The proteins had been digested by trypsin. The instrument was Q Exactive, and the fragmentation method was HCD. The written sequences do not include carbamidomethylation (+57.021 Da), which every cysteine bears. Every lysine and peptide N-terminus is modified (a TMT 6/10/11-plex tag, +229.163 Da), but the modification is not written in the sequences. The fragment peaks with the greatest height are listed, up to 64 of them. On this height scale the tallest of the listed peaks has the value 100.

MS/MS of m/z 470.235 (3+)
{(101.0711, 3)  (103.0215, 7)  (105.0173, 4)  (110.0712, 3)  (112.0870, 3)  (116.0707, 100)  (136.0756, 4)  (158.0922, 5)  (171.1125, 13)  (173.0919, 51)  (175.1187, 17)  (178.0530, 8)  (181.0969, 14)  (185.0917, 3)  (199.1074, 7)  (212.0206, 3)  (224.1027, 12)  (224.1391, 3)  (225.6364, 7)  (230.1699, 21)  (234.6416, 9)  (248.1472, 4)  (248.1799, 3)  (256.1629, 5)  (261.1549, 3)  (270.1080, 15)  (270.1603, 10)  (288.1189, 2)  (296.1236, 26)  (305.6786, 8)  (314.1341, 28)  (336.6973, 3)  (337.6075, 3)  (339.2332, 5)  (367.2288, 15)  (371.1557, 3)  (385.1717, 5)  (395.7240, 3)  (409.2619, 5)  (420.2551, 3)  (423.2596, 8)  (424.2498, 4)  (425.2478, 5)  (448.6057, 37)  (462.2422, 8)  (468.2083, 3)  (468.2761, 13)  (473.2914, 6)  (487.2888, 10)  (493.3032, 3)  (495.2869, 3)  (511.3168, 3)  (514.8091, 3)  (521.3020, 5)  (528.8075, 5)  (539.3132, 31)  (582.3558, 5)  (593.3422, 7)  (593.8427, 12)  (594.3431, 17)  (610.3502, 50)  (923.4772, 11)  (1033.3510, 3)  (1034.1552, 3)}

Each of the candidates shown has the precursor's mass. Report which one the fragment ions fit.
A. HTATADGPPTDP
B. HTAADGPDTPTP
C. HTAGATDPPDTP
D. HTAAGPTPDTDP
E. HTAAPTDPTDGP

HTAAPTDPTDGP, choice E. Matched b and y ion counts: 6 for A, 8 for B, 6 for C, 8 for D and 12 for E.

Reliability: confident
Labelled peaks:
| m/z | ion |
|---|---|
| 110.0712 | immonium H |
| 116.0707 | y1 |
| 171.1125 | int. PT-CO |
| 173.0919 | y2 |
| 181.0969 | int. PT-H2O |
| 199.1074 | int. PT |
| 225.6364 | b2-H2O^2 |
| 230.1699 | tag ion |
| 234.6416 | b2^2 |
| 261.1549 | b3-H2O^2 |
| 270.1080 | y3-H2O |
| 270.1603 | b3^2 |
| 288.1189 | y3 |
| 296.1236 | int. PTD-H2O |
| 305.6786 | b4^2 |
| 314.1341 | int. PTD |
| 339.2332 | a1 |
| 367.2288 | b1 |
| 371.1557 | y4-H2O |
| 385.1717 | int. APTD |
| 395.7240 | b6-H2O^2 |
| 462.2422 | b7^2 |
| 468.2083 | y5-H2O |
| 468.2761 | b2 |
| 511.3168 | a3 |
| 521.3020 | b3-H2O |
| 539.3132 | b3 |
| 582.3558 | a4 |
| 610.3502 | b4 |
| 923.4772 | b7 |